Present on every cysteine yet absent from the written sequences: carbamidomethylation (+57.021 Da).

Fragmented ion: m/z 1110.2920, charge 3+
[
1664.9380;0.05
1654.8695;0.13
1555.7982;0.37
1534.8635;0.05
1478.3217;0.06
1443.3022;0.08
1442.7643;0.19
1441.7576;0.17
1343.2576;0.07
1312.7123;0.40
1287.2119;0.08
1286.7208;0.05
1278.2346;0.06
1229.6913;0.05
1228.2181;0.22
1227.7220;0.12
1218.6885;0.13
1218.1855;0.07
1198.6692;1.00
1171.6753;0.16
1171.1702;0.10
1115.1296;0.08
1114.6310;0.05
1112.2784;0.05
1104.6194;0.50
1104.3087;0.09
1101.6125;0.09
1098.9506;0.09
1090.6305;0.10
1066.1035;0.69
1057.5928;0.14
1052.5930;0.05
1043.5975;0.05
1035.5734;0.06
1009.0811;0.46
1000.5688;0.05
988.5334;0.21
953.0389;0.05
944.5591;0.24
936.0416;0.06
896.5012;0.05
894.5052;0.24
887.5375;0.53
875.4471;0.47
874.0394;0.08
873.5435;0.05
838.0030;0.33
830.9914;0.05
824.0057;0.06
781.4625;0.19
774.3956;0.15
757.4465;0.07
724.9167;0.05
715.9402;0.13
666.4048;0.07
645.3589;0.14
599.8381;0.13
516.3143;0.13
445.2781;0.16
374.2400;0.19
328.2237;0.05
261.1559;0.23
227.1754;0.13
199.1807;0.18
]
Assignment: IITTTNLHPVKIVMLVNENPLLTEEAALNK
Confidence: 99%
PTMs: none
Elemental formula: C149H254N38O45S
Calculated mass: 3327.8476 Da
Mass error: +2.0 ppm
Share of listed intensity explained: 91%
Cleavages seen: 23 of 29
Residues whose order the peaks leave open: T4-N6, P9-V10, K11-I12, N29-K30
Identified fragments:
261.1559 y2
374.2400 y3
445.2781 y4
516.3143 y5
645.3589 y6
774.3956 y7
875.4471 y8
988.5334 y9
1101.6125 y10
1198.6692 y11
599.8381 y11 2+
1312.7123 y12
1441.7576 y13
1555.7982 y14
1654.8695 y15
1218.1855 y22 2+
1286.7208 y23 2+
1343.2576 y24 2+
227.1754 b2
328.2237 b3
757.4465 b7
894.5052 b8
1090.6305 b10
666.4048 b12 2+
715.9402 b13 2+
781.4625 b14 2+
838.0030 b15 2+
887.5375 b16 2+
944.5591 b17 2+
1009.0811 b18 2+
1066.1035 b19 2+
1114.6310 b20 2+
1171.1702 b21 2+
1227.7220 b22 2+
1278.2346 b23 2+
1478.3217 b27 2+
1534.8635 b28 2+
936.0416 b17-NH3 2+
1000.5688 b18-NH3 2+
1057.5928 b19-NH3 2+
199.1807 a2
1104.6194 parent-NH3 3+
1664.9380 parent 2+
1115.1296 b20 2+ iso1
1171.6753 b21 2+ iso1
1218.6885 y22 2+ iso1
1228.2181 b22 2+ iso1
1287.2119 y23 2+ iso1
1442.7643 y13 iso1

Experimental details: The sample originates from Homo sapiens. Digestion enzyme: trypsin. The spectra were recorded with HCD fragmentation.